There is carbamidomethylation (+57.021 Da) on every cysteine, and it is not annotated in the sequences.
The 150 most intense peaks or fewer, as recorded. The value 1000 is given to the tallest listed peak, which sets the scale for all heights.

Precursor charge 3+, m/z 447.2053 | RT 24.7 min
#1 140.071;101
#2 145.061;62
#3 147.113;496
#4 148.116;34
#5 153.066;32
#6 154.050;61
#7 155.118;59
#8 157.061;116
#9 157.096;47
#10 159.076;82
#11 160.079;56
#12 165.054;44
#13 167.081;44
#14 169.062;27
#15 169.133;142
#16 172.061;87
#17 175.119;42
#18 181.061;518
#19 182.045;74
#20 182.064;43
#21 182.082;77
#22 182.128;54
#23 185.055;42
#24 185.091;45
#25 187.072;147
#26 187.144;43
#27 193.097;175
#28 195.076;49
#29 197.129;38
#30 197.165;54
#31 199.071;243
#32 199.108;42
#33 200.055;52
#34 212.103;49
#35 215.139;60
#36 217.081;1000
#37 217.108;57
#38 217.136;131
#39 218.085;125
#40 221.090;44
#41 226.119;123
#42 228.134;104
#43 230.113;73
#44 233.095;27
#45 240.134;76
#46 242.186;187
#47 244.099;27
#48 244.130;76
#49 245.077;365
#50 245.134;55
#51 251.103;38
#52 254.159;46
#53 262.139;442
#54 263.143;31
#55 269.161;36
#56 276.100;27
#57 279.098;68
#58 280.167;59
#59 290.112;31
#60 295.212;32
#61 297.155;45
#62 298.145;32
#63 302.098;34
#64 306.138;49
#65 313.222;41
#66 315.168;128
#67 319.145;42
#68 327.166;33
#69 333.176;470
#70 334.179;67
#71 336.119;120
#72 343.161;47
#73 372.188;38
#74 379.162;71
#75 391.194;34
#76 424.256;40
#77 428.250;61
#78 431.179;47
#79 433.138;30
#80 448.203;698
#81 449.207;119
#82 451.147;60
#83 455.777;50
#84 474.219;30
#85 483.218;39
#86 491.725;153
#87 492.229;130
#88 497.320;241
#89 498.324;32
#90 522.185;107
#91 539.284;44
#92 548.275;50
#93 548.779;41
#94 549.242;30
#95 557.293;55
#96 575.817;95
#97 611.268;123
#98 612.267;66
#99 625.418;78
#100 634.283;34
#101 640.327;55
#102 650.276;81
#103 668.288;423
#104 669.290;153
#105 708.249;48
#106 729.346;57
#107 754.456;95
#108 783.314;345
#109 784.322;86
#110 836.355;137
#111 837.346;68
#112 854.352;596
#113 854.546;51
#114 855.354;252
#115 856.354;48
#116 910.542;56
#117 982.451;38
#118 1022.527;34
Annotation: 147.113: y(1) | 148.116: y(1) isotope | 159.076: internal AN(+0.98)-CO | 187.072: internal AN(+0.98) | 193.097: internal GY-CO | 217.081: a(2) | 218.085: a(2) isotope | 221.090: internal GY | 242.186: internal LK | 244.130: y(2)-H2O | 245.077: b(2) | 251.103: internal YD-CO | 262.139: y(2) | 263.143: y(2) isotope | 279.098: internal YD | 302.098: internal DAD | 306.138: y(5)++ | 313.222: internal LKA | 315.168: y(3)-H2O | 333.176: y(3) | 334.179: y(3) isotope | 336.119: internal N(+0.98)GY | 372.188: internal KAN(+0.98)G | 428.250: internal LKAN(+0.98) | 431.179: y(4)-NH3 | 451.147: internal N(+0.98)GYD | 483.218: y(9)-NH3++ | 491.725: y(9)++ | 492.229: y(9)++ isotope | 539.284: b(5)-H2O | 548.275: y(10)++ | 548.779: y(10)++ isotope | 557.293: b(5) | 611.268: y(5) | 612.267: y(5) isotope | 650.276: y(6)-H2O | 668.288: y(6) | 669.290: y(6) isotope | 729.346: b(7) | 783.314: y(7) | 784.322: y(7) isotope | 854.352: y(8) | 855.354: y(8) isotope | 856.354: y(8) 2nd isotope | 982.451: y(9)
Best hit: DELKAN(+0.98)GYDADK [very strong]
PTMs: deamidation on N6
Precursor error: +0.1 ppm
Intensity explained: 56%
Bond coverage: 9 of 11
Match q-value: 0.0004
Protein's organism: Cupriavidus metallidurans
Order not fixed by the main ion series: D1-E2, Y8-D9

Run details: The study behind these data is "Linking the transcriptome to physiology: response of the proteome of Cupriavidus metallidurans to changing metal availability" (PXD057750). This sample is of Cupriavidus metallidurans CH34 origin. Sample conditions: medium: Tris-buffered mineral salt medium with sodium gluconate. The protease used was trypsin. The instrument was Orbitrap Exploris 480, and the fragmentation method was HCD.